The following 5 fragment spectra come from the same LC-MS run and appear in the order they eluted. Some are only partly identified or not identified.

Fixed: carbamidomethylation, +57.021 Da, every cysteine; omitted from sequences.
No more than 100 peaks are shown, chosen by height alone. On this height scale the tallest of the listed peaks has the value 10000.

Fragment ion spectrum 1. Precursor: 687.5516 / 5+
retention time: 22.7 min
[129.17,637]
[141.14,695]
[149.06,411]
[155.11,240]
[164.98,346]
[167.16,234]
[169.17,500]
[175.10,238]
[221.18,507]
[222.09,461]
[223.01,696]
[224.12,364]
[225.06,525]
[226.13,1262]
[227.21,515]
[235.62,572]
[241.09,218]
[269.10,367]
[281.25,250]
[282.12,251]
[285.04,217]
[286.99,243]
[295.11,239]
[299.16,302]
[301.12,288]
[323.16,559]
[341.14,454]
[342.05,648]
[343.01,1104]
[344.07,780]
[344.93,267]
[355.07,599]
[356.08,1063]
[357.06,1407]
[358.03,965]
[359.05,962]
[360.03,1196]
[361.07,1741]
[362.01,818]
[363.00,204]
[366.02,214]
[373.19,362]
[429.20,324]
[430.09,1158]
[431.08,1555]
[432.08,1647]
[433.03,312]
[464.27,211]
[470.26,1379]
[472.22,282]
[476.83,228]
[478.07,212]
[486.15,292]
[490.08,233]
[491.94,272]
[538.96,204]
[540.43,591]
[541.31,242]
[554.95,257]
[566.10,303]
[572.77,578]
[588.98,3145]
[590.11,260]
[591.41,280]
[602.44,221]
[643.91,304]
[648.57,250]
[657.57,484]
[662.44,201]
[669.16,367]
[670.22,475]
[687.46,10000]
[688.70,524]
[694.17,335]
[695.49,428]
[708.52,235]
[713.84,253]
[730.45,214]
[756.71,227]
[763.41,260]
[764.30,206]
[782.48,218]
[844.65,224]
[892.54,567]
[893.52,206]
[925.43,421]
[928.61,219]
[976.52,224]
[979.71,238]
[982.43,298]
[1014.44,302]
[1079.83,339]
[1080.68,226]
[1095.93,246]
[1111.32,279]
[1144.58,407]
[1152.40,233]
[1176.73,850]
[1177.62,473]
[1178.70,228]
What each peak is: y1 at 175.10 | y3 at 373.19 | y4 at 470.26 | y4²⁺ at 235.62 | y6 at 695.49 | y7 at 782.48 | y9 at 982.43 | y9²⁺ at 491.94 | y10 at 1079.83 | y10²⁺ at 540.43 | y11 at 1176.73 | y11²⁺ at 588.98 | y12²⁺ at 657.57 | y31³⁺ at 1014.44 | b2 at 169.17 | b7 at 662.44 | a2 at 141.14 | y10+i at 1080.68 | y11+i at 1177.62
Top hit: APPKPGNPPPGHPGGQSSSGTSQHPPSLSPKPPTR
Reliability: secure

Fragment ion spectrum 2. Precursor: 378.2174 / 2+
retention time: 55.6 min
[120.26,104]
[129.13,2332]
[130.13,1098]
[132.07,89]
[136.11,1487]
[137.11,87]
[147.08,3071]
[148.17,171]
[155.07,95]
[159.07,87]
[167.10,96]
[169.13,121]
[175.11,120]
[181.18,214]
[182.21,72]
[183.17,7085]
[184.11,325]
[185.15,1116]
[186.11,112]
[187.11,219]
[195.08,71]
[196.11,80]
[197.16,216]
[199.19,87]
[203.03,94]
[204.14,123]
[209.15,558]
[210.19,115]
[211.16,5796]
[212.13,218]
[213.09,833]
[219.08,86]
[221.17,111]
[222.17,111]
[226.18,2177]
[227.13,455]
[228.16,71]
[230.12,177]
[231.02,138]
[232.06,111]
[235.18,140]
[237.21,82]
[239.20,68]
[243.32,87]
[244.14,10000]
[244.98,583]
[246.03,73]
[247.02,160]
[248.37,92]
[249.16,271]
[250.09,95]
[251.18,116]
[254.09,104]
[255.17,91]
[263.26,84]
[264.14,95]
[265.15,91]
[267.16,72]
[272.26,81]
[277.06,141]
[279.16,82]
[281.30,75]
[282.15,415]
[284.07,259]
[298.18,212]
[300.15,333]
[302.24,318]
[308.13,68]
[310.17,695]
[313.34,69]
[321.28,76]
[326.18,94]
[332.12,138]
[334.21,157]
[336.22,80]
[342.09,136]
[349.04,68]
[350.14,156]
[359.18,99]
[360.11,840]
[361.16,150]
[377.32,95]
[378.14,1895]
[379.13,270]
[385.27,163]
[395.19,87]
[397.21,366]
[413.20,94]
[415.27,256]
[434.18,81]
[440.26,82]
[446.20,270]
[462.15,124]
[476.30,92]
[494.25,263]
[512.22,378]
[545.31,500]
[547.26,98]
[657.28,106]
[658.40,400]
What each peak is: y1 at 147.08 | y2 at 244.14 | y4 at 446.20 | y5 at 545.31 | y6 at 658.40 | b2 at 211.16 | b3 at 310.17 | b4 at 397.21 | b5 at 512.22 | y1-H2O at 129.13 | y2-H2O at 226.18 | b5-H2O at 494.25 | a2 at 183.17 | a3 at 282.15
Top hit: PLVSDPK
Reliability: secure

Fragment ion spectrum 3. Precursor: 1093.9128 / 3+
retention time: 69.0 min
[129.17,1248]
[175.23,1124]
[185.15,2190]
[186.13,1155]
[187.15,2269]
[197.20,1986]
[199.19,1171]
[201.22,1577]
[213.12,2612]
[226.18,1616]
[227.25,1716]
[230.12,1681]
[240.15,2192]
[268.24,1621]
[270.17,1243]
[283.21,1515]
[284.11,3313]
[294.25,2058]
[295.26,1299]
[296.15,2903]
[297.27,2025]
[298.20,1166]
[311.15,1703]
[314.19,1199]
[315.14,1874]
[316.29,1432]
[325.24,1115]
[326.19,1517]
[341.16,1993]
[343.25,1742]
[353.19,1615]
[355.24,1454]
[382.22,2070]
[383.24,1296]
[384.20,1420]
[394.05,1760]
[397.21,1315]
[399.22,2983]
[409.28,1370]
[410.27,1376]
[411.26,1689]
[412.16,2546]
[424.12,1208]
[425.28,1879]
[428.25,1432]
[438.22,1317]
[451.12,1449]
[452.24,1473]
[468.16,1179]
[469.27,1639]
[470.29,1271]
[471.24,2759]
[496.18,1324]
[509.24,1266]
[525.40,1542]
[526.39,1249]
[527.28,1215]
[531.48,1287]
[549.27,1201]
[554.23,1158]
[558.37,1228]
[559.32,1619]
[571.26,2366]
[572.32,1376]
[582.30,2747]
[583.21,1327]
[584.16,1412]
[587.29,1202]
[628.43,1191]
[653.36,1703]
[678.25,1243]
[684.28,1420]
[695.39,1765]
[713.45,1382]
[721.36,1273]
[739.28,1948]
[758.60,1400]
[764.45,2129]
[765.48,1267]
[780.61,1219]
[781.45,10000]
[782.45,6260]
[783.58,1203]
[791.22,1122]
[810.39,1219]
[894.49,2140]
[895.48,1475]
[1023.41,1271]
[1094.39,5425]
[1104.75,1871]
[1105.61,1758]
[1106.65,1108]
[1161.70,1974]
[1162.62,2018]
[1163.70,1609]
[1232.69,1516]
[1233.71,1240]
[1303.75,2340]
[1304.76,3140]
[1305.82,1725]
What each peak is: y4 at 471.24 | y7 at 781.45 | y8 at 894.49 | y10 at 1104.75 | y11 at 1161.70 | y12 at 1232.69 | y13 at 1303.75 | y15²⁺ at 758.60 | b4 at 343.25 | b8 at 713.45 | y7-NH3 at 764.45 | b5-H2O at 438.22 | b7-H2O at 582.30 | b8-H2O at 695.39 | a2 at 187.15 | a4 at 315.14 | a5 at 428.25 | b7-H2O+i at 583.21 | y7-NH3+i at 765.48 | y7+i at 782.45 | y8+i at 895.48 | y12+i at 1233.71
Top hit: LTAGLGSLIPEGDAGPDAAGPDAAGPLLPGRPQVK via the M+1 peak
Reliability: outside chance

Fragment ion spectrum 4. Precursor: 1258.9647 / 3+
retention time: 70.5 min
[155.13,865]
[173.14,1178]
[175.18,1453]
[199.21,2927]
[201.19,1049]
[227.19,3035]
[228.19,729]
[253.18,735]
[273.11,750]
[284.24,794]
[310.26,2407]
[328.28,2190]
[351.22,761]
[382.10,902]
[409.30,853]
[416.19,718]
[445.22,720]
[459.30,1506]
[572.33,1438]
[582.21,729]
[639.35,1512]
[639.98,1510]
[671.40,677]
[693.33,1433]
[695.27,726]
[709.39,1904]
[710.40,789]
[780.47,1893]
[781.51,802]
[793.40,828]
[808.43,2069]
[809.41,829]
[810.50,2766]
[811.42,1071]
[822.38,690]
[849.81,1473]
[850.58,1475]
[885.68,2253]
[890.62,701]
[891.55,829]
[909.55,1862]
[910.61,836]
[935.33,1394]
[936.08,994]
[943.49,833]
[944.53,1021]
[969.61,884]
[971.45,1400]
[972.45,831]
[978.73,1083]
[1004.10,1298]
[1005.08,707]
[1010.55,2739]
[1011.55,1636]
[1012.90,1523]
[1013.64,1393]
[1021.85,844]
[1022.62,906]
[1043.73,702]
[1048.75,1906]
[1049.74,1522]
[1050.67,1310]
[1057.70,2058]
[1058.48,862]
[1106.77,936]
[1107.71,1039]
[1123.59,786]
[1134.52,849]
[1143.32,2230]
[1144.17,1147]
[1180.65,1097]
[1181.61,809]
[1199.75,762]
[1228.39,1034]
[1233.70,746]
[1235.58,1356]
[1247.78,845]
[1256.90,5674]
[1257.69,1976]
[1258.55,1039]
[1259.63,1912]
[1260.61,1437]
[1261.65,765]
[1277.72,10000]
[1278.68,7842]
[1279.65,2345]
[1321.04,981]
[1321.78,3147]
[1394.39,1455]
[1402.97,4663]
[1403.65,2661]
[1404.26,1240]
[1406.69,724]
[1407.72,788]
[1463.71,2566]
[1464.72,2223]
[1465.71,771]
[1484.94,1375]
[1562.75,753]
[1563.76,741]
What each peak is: y1 at 175.18 | y4 at 459.30 | y5 at 572.33 | y6 at 709.39 | y7 at 810.50 | y8 at 909.55 | y9 at 1010.55 | y10 at 1123.59 | y11 at 1180.65 | y12 at 1277.72 | y12²⁺ at 639.35 | y13 at 1406.69 | y14 at 1463.71 | y15 at 1562.75 | y21³⁺ at 693.33 | y23²⁺ at 1143.32 | y24²⁺ at 1199.75 | y25²⁺ at 1228.39 | y26²⁺ at 1256.90 | y28²⁺ at 1402.97 | b2 at 227.19 | b3 at 328.28 | b6 at 671.40 | b7 at 808.43 | b8 at 971.45 | b9 at 1134.52 | b15²⁺ at 849.81 | b16²⁺ at 885.68 | b18²⁺ at 978.73 | b19²⁺ at 1021.85 | b20²⁺ at 1057.70 | y7-NH3 at 793.40 | y8-H2O at 891.55 | y26-H2O²⁺ at 1247.78 | b3-H2O at 310.26 | b4-H2O at 409.30 | b18-H2O²⁺ at 969.61 | a2 at 199.21 | a7 at 780.47 | a8 at 943.49 | a10 at 1235.58 | y6+i at 710.40 | b7+i at 809.41 | y7+i at 811.42 | b8+i at 972.45 | y9+i at 1011.55 | y11+i at 1181.61 | y12+i at 1278.68 | y13+i at 1407.72 | y14+i at 1464.72 | y15+i at 1563.76
Top hit: ILTVEDHYYEGGIGEAVSSAVVGEPGITVTHLAVNR and a sodium ion in place of a proton (+21.982 Da), position not fixed by the fragments
Reliability: probable

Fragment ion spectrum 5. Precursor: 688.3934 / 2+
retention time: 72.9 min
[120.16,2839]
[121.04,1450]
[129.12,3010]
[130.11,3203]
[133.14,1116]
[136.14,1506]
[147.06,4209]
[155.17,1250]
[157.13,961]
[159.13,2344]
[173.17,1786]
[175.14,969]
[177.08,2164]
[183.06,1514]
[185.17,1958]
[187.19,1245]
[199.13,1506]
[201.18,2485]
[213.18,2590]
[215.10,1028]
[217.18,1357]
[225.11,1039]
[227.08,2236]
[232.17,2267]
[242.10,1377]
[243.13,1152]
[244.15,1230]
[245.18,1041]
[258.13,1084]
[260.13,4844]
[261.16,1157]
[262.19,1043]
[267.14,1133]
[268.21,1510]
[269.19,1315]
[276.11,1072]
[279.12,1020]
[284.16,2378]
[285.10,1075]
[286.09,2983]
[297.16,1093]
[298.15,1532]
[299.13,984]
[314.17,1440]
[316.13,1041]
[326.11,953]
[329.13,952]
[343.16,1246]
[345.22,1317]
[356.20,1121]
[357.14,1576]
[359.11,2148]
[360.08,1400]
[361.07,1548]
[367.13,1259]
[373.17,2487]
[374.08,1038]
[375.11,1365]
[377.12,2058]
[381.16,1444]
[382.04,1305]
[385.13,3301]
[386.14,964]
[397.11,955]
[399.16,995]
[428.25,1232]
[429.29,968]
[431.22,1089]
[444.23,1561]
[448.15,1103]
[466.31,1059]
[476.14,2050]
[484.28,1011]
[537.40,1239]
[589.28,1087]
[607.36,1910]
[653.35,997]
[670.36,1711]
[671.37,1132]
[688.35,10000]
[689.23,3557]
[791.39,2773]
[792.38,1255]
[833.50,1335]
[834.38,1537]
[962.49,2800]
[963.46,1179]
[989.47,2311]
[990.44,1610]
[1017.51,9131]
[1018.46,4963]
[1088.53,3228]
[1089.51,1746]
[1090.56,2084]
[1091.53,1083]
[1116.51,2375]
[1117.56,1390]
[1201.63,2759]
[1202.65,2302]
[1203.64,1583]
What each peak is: y1 at 147.06 | y2 at 260.13 | y3 at 359.11 | y5 at 607.36 | y7 at 833.50 | y8 at 962.49 | y9 at 1090.56 | y10 at 1203.64 | b2 at 173.17 | b3 at 286.09 | b9 at 1017.51 | b10 at 1116.51 | y1-H2O at 129.12 | y2-H2O at 242.10 | y5-H2O at 589.28 | b4-NH3 at 397.11 | a3 at 258.13 | y8+i at 963.46 | b9+i at 1018.46 | y9+i at 1091.53 | b10+i at 1117.56
Top hit: ATLQEILPEVLK with a sodium ion in place of a proton (+21.982 Da); the site is not settled
Reliability: probable

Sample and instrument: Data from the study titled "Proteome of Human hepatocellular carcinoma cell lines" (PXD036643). The sample was sourced from Homo sapiens. Sample conditions: run type: fraction series; strain: HCCLM3; material: cultured cells; health: hepatocellular carcinoma; medium: DMEM with 10% fetal bovine serum; extract: whole-cell lysate tryptic peptides, high-pH reversed-phase fractionated; fraction: 6. Enzyme used for proteolysis: trypsin. Note that the data were acquired on Q Exactive HF with HCD fragmentation. Fragment m/z values are accurate only to about 0.5.